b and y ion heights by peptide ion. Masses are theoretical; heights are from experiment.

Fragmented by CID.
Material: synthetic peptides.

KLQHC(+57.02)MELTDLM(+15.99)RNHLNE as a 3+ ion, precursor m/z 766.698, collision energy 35
peak 242.19 / 3.9 [b(2)]
peak 254.16 / 0.3 [b(4)++]
peak 256.63 / 1.7 [y(4)++]
peak 262.10 / 10.9 [y(2)]
peak 334.17 / 1.6 [b(5)++]
peak 370.24 / 7.7 [b(3)]
peak 375.19 / 13.5 [y(3)]
peak 464.21 / 3.7 [b(7)++]
peak 465.22 / 5.4 [y(7)++]
peak 507.30 / 12.2 [b(4)]
peak 512.25 / 11.2 [y(4)]
peak 520.75 / 11.5 [b(8)++]
peak 521.76 / 45.2 [y(8)++]
peak 571.28 / 11.9 [b(9)++]
peak 579.27 / 12.6 [y(9)++]
peak 626.29 / 11.4 [y(5)]
peak 628.79 / 31.1 [b(10)++]
peak 629.80 / 25.4 [y(10)++]
peak 667.33 / 11.5 [b(5)]
peak 685.33 / 37.5 [b(11)++]
peak 686.34 / 23.2 [y(11)++]
peak 758.85 / 43.6 [b(12)++]
peak 782.39 / 14.0 [y(6)]
peak 798.37 / 3.2 [b(6)]
peak 816.38 / 9.5 [y(13)++]
peak 836.90 / 6.8 [b(13)++]
peak 893.92 / 32.0 [b(14)++]
peak 896.39 / 26.9 [y(14)++]
peak 927.42 / 13.0 [b(7)]
peak 929.43 / 18.2 [y(7)]
peak 962.45 / 100.0 [b(15)++]
peak 964.92 / 32.3 [y(15)++]
peak 1018.99 / 72.6 [b(16)++]
peak 1028.95 / 19.3 [y(16)++]
peak 1040.50 / 6.0 [b(8)]
peak 1042.51 / 9.4 [y(8)]
peak 1076.02 / 3.7 [b(17)++]
peak 1141.55 / 8.3 [b(9)]
peak 1157.54 / 5.0 [y(9)]
peak 1256.58 / 23.1 [b(10)]
peak 1258.58 / 22.6 [y(10)]
peak 1369.66 / 1.7 [b(11)]
peak 1371.67 / 2.1 [y(11)]
peak 1500.71 / 0.5 [y(12)]
peak 1516.70 / 0.4 [b(12)]

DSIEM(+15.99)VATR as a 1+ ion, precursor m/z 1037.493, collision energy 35
peak 347.20 / 0.6 [y(3)]
peak 445.19 / 1.2 [b(4)]
peak 446.27 / 1.6 [y(4)]
peak 592.23 / 1.5 [b(5)]
peak 593.31 / 18.4 [y(5)]
peak 691.30 / 2.7 [b(6)]
peak 722.35 / 0.2 [y(6)]
peak 762.33 / 3.2 [b(7)]
peak 835.43 / 0.2 [y(7)]
peak 863.38 / 2.7 [b(8)]
peak 922.47 / 100.0 [y(8)]

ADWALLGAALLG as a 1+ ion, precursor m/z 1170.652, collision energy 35
peak 373.15 / 0.1 [b(3)]
peak 373.24 / 0.1 [y(4)]
peak 444.19 / 0.1 [b(4)]
peak 444.28 / 0.1 [y(5)]
peak 501.30 / 0.1 [y(6)]
peak 557.27 / 0.4 [b(5)]
peak 614.39 / 0.4 [y(7)]
peak 670.36 / 1.2 [b(6)]
peak 727.38 / 1.3 [b(7)]
peak 727.47 / 1.3 [y(8)]
peak 798.41 / 5.5 [b(8)]
peak 798.51 / 5.5 [y(9)]
peak 869.45 / 15.9 [b(9)]
peak 982.54 / 46.5 [b(10)]
peak 984.59 / 0.2 [y(10)]
peak 1095.62 / 100.0 [b(11)]
peak 1099.61 / 0.2 [y(11)]

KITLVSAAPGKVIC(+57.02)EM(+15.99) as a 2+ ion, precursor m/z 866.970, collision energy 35
peak 242.19 / 0.1 [b(2)]
peak 295.10 / 1.5 [y(2)]
peak 343.23 / 0.9 [b(3)]
peak 441.28 / 1.0 [b(9)++]
peak 455.13 / 10.2 [y(3)]
peak 456.32 / 4.2 [b(4)]
peak 475.23 / 0.1 [y(8)++]
peak 546.26 / 0.3 [y(10)++]
peak 555.39 / 16.3 [b(5)]
peak 568.21 / 4.8 [y(4)]
peak 583.37 / 1.0 [b(12)++]
peak 639.32 / 1.2 [y(12)++]
peak 642.42 / 4.9 [b(6)]
peak 667.28 / 4.1 [y(5)]
peak 713.46 / 19.4 [b(7)]
peak 719.93 / 3.0 [b(14)++]
peak 746.38 / 0.8 [y(14)++]
peak 784.45 / 100.0 [b(15)++]
peak 784.49 / 100.0 [b(8)]
peak 795.37 / 2.7 [y(6)]
peak 852.40 / 4.4 [y(7)]
peak 881.55 / 1.1 [b(9)]
peak 938.57 / 1.8 [b(10)]
peak 949.45 / 95.2 [y(8)]
peak 1020.49 / 32.6 [y(9)]
peak 1066.66 / 4.6 [b(11)]
peak 1091.52 / 12.8 [y(10)]
peak 1165.73 / 9.2 [b(12)]
peak 1178.55 / 40.9 [y(11)]
peak 1277.62 / 9.9 [y(12)]
peak 1278.81 / 25.4 [b(13)]
peak 1390.71 / 2.7 [y(13)]
peak 1438.85 / 4.2 [b(14)]
peak 1491.75 / 4.7 [y(14)]
peak 1567.89 / 1.6 [b(15)]
peak 1604.84 / 0.6 [y(15)]

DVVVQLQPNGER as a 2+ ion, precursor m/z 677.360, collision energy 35
peak 215.10 / 4.1 [b(2)]
peak 304.16 / 0.7 [y(2)]
peak 314.17 / 14.8 [b(3)]
peak 361.18 / 1.9 [y(3)]
peak 407.21 / 0.1 [y(7)++]
peak 413.24 / 12.5 [b(4)]
peak 471.24 / 1.3 [y(8)++]
peak 475.23 / 1.8 [y(4)]
peak 520.78 / 14.7 [y(9)++]
peak 541.30 / 8.8 [b(5)]
peak 570.31 / 13.3 [y(10)++]
peak 572.28 / 100.0 [y(5)]
peak 619.85 / 2.6 [y(11)++]
peak 654.38 / 44.3 [b(6)]
peak 700.34 / 38.8 [y(6)]
peak 782.44 / 48.4 [b(7)]
peak 813.42 / 20.8 [y(7)]
peak 879.49 / 1.0 [b(8)]
peak 941.48 / 25.6 [y(8)]
peak 993.54 / 1.7 [b(9)]
peak 1040.55 / 11.6 [y(9)]
peak 1050.56 / 0.7 [b(10)]
peak 1139.62 / 1.3 [y(10)]
peak 1179.60 / 2.8 [b(11)]
peak 1238.69 / 0.1 [y(11)]

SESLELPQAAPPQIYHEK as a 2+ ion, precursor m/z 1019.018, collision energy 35
peak 304.11 / 0.4 [b(3)]
peak 413.21 / 2.9 [y(3)]
peak 417.20 / 1.0 [b(4)]
peak 546.24 / 3.3 [b(5)]
peak 576.28 / 7.0 [y(4)]
peak 577.30 / 2.6 [y(10)++]
peak 641.33 / 9.3 [y(11)++]
peak 659.32 / 6.3 [b(6)]
peak 689.86 / 10.4 [y(12)++]
peak 746.40 / 5.1 [y(13)++]
peak 756.38 / 1.3 [b(7)]
peak 810.92 / 3.5 [y(14)++]
peak 817.42 / 4.2 [y(6)]
peak 867.46 / 4.0 [y(15)++]
peak 881.44 / 0.4 [b(16)++]
peak 884.44 / 9.5 [b(8)]
peak 910.98 / 9.9 [y(16)++]
peak 914.47 / 7.1 [y(7)]
peak 945.97 / 1.0 [b(17)++]
peak 955.47 / 10.9 [b(9)]
peak 975.50 / 0.9 [y(17)++]
peak 1011.53 / 63.4 [y(8)]
peak 1026.51 / 4.9 [b(10)]
peak 1082.56 / 27.5 [y(9)]
peak 1123.56 / 1.5 [b(11)]
peak 1153.60 / 10.4 [y(10)]
peak 1220.62 / 0.1 [b(12)]
peak 1281.66 / 2.2 [y(11)]
peak 1348.67 / 1.1 [b(13)]
peak 1378.71 / 100.0 [y(12)]
peak 1461.76 / 3.2 [b(14)]
peak 1491.80 / 8.4 [y(13)]
peak 1620.84 / 1.6 [y(14)]
peak 1624.82 / 2.3 [b(15)]
peak 1733.92 / 0.2 [y(15)]
peak 1761.88 / 1.5 [b(16)]
peak 1820.95 / 0.1 [y(16)]
peak 1890.92 / 0.3 [b(17)]

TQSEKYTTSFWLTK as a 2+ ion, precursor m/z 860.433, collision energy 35
peak 248.16 / 4.3 [y(2)]
peak 317.15 / 4.2 [b(3)]
peak 361.24 / 12.1 [y(3)]
peak 441.74 / 0.1 [y(7)++]
peak 446.19 / 9.3 [b(4)]
peak 492.26 / 0.3 [y(8)++]
peak 513.74 / 0.7 [b(9)++]
peak 547.32 / 18.7 [y(4)]
peak 573.80 / 2.4 [y(9)++]
peak 574.28 / 7.3 [b(5)]
peak 587.27 / 1.5 [b(10)++]
peak 680.31 / 7.2 [b(11)++]
peak 694.39 / 13.9 [y(5)]
peak 702.36 / 4.3 [y(11)++]
peak 736.86 / 9.2 [b(12)++]
peak 737.35 / 35.1 [b(6)]
peak 745.88 / 53.0 [y(12)++]
peak 781.42 / 23.8 [y(6)]
peak 787.38 / 8.6 [b(13)++]
peak 809.91 / 3.6 [y(13)++]
peak 838.39 / 40.5 [b(7)]
peak 882.47 / 23.9 [y(7)]
peak 939.44 / 9.0 [b(8)]
peak 983.52 / 71.9 [y(8)]
peak 1026.47 / 5.3 [b(9)]
peak 1146.58 / 100.0 [y(9)]
peak 1173.54 / 16.2 [b(10)]
peak 1274.68 / 32.7 [y(10)]
peak 1359.62 / 11.9 [b(11)]
peak 1403.72 / 10.0 [y(11)]
peak 1472.71 / 18.2 [b(12)]
peak 1490.75 / 27.2 [y(12)]
peak 1573.75 / 5.4 [b(13)]

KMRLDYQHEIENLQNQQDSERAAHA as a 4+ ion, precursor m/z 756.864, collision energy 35
peak 218.78 / 0.3 [y(6)+++]
peak 227.11 / 7.1 [y(2)]
peak 247.79 / 0.1 [y(7)+++]
peak 260.14 / 0.6 [b(2)]
peak 263.15 / 3.4 [y(5)++]
peak 265.17 / 0.4 [b(4)++]
peak 286.14 / 1.0 [y(8)+++]
peak 298.15 / 2.4 [y(3)]
peak 312.50 / 1.9 [b(7)+++]
peak 358.18 / 0.9 [b(8)+++]
peak 369.19 / 5.3 [y(4)]
peak 371.19 / 9.0 [y(7)++]
peak 371.51 / 9.0 [y(10)+++]
peak 401.20 / 0.9 [b(9)+++]
peak 404.21 / 1.4 [b(6)++]
peak 409.52 / 1.1 [y(11)+++]
peak 416.24 / 1.8 [b(3)]
peak 428.70 / 3.8 [y(8)++]
peak 452.21 / 1.4 [y(12)+++]
peak 468.24 / 6.3 [b(7)++]
peak 489.90 / 5.4 [y(13)+++]
peak 492.73 / 4.7 [y(9)++]
peak 519.92 / 7.2 [b(12)+++]
peak 525.29 / 8.2 [y(5)]
peak 529.33 / 6.9 [b(4)]
peak 536.77 / 59.1 [b(8)++]
peak 556.76 / 5.8 [y(10)++]
peak 557.62 / 9.2 [b(13)+++]
peak 600.30 / 8.5 [b(14)+++]
peak 601.29 / 64.4 [b(9)++]
peak 613.78 / 10.8 [y(11)++]
peak 638.32 / 10.1 [b(15)+++]
peak 644.35 / 64.8 [b(5)]
peak 654.33 / 10.0 [y(6)]
peak 657.83 / 59.0 [b(10)++]
peak 677.81 / 25.7 [y(12)++]
peak 681.00 / 6.1 [b(16)+++]
peak 697.33 / 46.3 [y(18)+++]
peak 722.36 / 42.6 [b(11)++]
peak 723.69 / 38.5 [b(17)+++]
peak 741.36 / 19.4 [y(7)]
peak 779.38 / 46.5 [b(12)++]
peak 791.04 / 2.9 [b(19)+++]
peak 791.37 / 28.2 [y(14)++]
peak 794.37 / 19.5 [y(20)+++]
peak 807.42 / 6.1 [b(6)]
peak 832.71 / 1.4 [y(21)+++]
peak 835.92 / 56.5 [b(13)++]
peak 855.89 / 28.0 [y(15)++]
peak 856.39 / 64.4 [y(8)]
peak 870.40 / 5.6 [y(22)+++]
peak 886.09 / 16.0 [b(21)+++]
peak 899.95 / 53.7 [b(14)++]
peak 909.77 / 36.1 [b(22)+++]
peak 912.44 / 100.0 [y(16)++]
peak 922.44 / 13.4 [y(23)+++]
peak 935.48 / 32.1 [b(7)]
peak 956.97 / 24.1 [b(15)++]
peak 976.96 / 54.2 [y(17)++]
peak 979.13 / 2.2 [b(24)+++]
peak 984.45 / 23.0 [y(9)]
peak 1021.00 / 7.8 [b(16)++]
peak 1045.49 / 24.5 [y(18)++]
peak 1072.54 / 6.4 [b(8)]
peak 1085.03 / 2.3 [b(17)++]
peak 1109.52 / 1.1 [y(19)++]
peak 1112.51 / 7.2 [y(10)]
peak 1142.54 / 17.1 [b(18)++]
peak 1191.05 / 0.7 [y(20)++]
peak 1201.58 / 3.5 [b(9)]
peak 1226.55 / 7.4 [y(11)]
peak 1248.56 / 0.3 [y(21)++]
peak 1250.58 / 5.3 [b(20)++]
peak 1314.66 / 1.4 [b(10)]
peak 1328.63 / 0.6 [b(21)++]
peak 1354.61 / 1.3 [y(12)]
peak 1399.67 / 0.2 [b(23)++]
peak 1443.70 / 0.5 [b(11)]
peak 1448.67 / 0.1 [y(24)++]
peak 1467.69 / 1.5 [y(13)]
peak 1557.75 / 0.3 [b(12)]
peak 1581.74 / 0.7 [y(14)]
peak 1670.83 / 0.4 [b(13)]
peak 1710.78 / 0.3 [y(15)]
peak 1798.89 / 0.1 [b(14)]

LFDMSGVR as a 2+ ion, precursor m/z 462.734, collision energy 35
peak 175.12 / 1.6 [y(1)]
peak 261.16 / 26.9 [b(2)]
peak 274.19 / 1.3 [y(2)]
peak 275.14 / 2.5 [y(5)++]
peak 331.21 / 8.0 [y(3)]
peak 376.19 / 12.5 [b(3)]
peak 406.19 / 3.9 [y(7)++]
peak 418.24 / 13.2 [y(4)]
peak 507.23 / 2.3 [b(4)]
peak 549.28 / 12.5 [y(5)]
peak 594.26 / 2.8 [b(5)]
peak 651.28 / 2.9 [b(6)]
peak 664.31 / 100.0 [y(6)]
peak 750.35 / 1.9 [b(7)]
peak 811.38 / 8.7 [y(7)]

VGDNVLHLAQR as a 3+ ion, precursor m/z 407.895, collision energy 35
peak 152.09 / 0.1 [y(2)++]
peak 157.10 / 5.5 [b(2)]
peak 175.12 / 1.3 [y(1)]
peak 187.61 / 0.4 [y(3)++]
peak 244.15 / 1.3 [y(4)++]
peak 272.12 / 2.0 [b(3)]
peak 303.18 / 2.3 [y(2)]
peak 312.68 / 5.1 [y(5)++]
peak 368.19 / 1.5 [b(7)++]
peak 369.22 / 16.8 [y(6)++]
peak 374.21 / 5.1 [y(3)]
peak 386.17 / 2.2 [b(4)]
peak 418.76 / 2.1 [y(7)++]
peak 424.73 / 0.6 [b(8)++]
peak 460.25 / 0.5 [b(9)++]
peak 475.78 / 16.5 [y(8)++]
peak 485.24 / 2.2 [b(5)]
peak 487.30 / 7.0 [y(4)]
peak 524.28 / 0.6 [b(10)++]
peak 533.29 / 35.1 [y(9)++]
peak 561.80 / 100.0 [y(10)++]
peak 598.32 / 0.9 [b(6)]
peak 624.36 / 2.8 [y(5)]
peak 735.38 / 0.4 [b(7)]
peak 737.44 / 2.0 [y(6)]
peak 836.51 / 0.1 [y(7)]

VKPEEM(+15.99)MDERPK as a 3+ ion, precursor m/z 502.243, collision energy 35
peak 147.11 / 0.1 [y(1)]
peak 200.64 / 0.1 [y(3)++]
peak 228.17 / 3.1 [b(2)]
peak 244.17 / 0.3 [y(2)]
peak 265.16 / 0.9 [y(4)++]
peak 292.16 / 0.1 [b(5)++]
peak 322.67 / 0.2 [y(5)++]
peak 325.22 / 0.1 [b(3)]
peak 365.68 / 0.2 [b(6)++]
peak 388.19 / 0.1 [y(6)++]
peak 400.27 / 0.4 [y(3)]
peak 431.20 / 0.1 [b(7)++]
peak 454.27 / 0.4 [b(4)]
peak 461.71 / 1.0 [y(7)++]
peak 488.71 / 0.2 [b(8)++]
peak 526.23 / 0.8 [y(8)++]
peak 529.31 / 1.2 [y(4)]
peak 553.23 / 0.1 [b(9)++]
peak 583.31 / 0.2 [b(5)]
peak 590.75 / 0.5 [y(9)++]
peak 631.28 / 0.7 [b(10)++]
peak 639.28 / 100.0 [y(10)++]
peak 644.34 / 1.3 [y(5)]
peak 679.81 / 0.3 [b(11)++]
peak 703.33 / 1.2 [y(11)++]
peak 730.34 / 0.1 [b(6)]
peak 775.38 / 0.2 [y(6)]
peak 861.38 / 0.1 [b(7)]
peak 922.41 / 0.1 [y(7)]
peak 976.41 / 0.5 [b(8)]
peak 1051.45 / 0.1 [y(8)]
peak 1105.45 / 0.1 [b(9)]
peak 1277.55 / 0.1 [y(10)]

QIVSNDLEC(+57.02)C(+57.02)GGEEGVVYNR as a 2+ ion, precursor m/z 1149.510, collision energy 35
peak 341.22 / 2.0 [b(3)]
peak 428.25 / 2.2 [b(4)]
peak 452.23 / 64.5 [y(3)]
peak 540.26 / 0.9 [y(10)++]
peak 542.29 / 3.7 [b(5)]
peak 551.29 / 96.8 [y(4)]
peak 620.27 / 0.6 [y(11)++]
peak 650.36 / 10.6 [y(5)]
peak 657.32 / 3.7 [b(6)]
peak 707.38 / 62.5 [y(6)]
peak 764.81 / 0.4 [y(13)++]
peak 770.40 / 4.6 [b(7)]
peak 821.35 / 1.0 [y(14)++]
peak 836.43 / 38.9 [y(7)]
peak 878.87 / 1.4 [y(15)++]
peak 899.45 / 11.0 [b(8)]
peak 935.89 / 4.5 [y(16)++]
peak 965.47 / 15.4 [y(8)]
peak 979.40 / 29.2 [y(17)++]
peak 1022.49 / 19.7 [y(9)]
peak 1028.94 / 38.3 [y(18)++]
peak 1059.48 / 9.4 [b(9)]
peak 1079.51 / 53.8 [y(10)]
peak 1085.48 / 14.1 [y(19)++]
peak 1219.51 / 5.5 [b(10)]
peak 1239.54 / 52.6 [y(11)]
peak 1276.53 / 3.5 [b(11)]
peak 1333.55 / 4.8 [b(12)]
peak 1399.57 / 100.0 [y(12)]
peak 1462.59 / 13.9 [b(13)]
peak 1528.62 / 53.4 [y(13)]
peak 1591.64 / 22.0 [b(14)]
peak 1641.70 / 32.6 [y(14)]
peak 1648.66 / 2.7 [b(15)]
peak 1747.73 / 45.1 [b(16)]
peak 1756.73 / 12.7 [y(15)]
peak 1846.79 / 36.5 [b(17)]
peak 1870.77 / 10.4 [y(16)]
peak 1957.80 / 29.0 [y(17)]

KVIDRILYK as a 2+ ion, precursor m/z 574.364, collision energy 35
peak 228.17 / 3.6 [b(2)]
peak 310.18 / 32.6 [y(2)]
peak 341.25 / 3.8 [b(3)]
peak 346.73 / 0.9 [y(5)++]
peak 363.24 / 1.4 [b(6)++]
peak 404.24 / 0.1 [y(6)++]
peak 419.78 / 8.2 [b(7)++]
peak 423.26 / 9.2 [y(3)]
peak 456.28 / 31.1 [b(4)]
peak 460.78 / 12.0 [y(7)++]
peak 501.31 / 50.5 [b(8)++]
peak 510.32 / 100.0 [y(8)++]
peak 536.34 / 5.2 [y(4)]
peak 612.38 / 7.3 [b(5)]
peak 692.45 / 44.1 [y(5)]
peak 725.47 / 11.6 [b(6)]
peak 807.47 / 16.9 [y(6)]
peak 838.55 / 58.6 [b(7)]
peak 920.56 / 62.8 [y(7)]
peak 1001.61 / 45.5 [b(8)]
peak 1019.62 / 41.2 [y(8)]

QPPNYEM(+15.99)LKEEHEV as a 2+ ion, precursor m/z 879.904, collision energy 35
peak 384.19 / 24.7 [y(3)]
peak 437.21 / 6.4 [b(4)]
peak 442.23 / 2.8 [y(7)++]
peak 513.23 / 27.0 [y(4)]
peak 559.27 / 14.9 [b(9)++]
peak 580.27 / 4.1 [y(9)++]
peak 600.28 / 7.1 [b(5)]
peak 642.27 / 35.0 [y(5)]
peak 688.31 / 28.5 [b(11)++]
peak 729.32 / 4.0 [b(6)]
peak 767.35 / 63.7 [y(12)++]
peak 770.37 / 19.2 [y(6)]
peak 815.87 / 100.0 [y(13)++]
peak 821.36 / 44.1 [b(13)++]
peak 883.45 / 3.5 [y(7)]
peak 989.44 / 9.6 [b(8)]
peak 1030.49 / 19.0 [y(8)]
peak 1159.53 / 16.1 [y(9)]
peak 1246.58 / 5.0 [b(10)]
peak 1322.59 / 2.0 [y(10)]
peak 1375.62 / 4.7 [b(11)]
peak 1512.68 / 3.2 [b(12)]
peak 1533.69 / 14.9 [y(12)]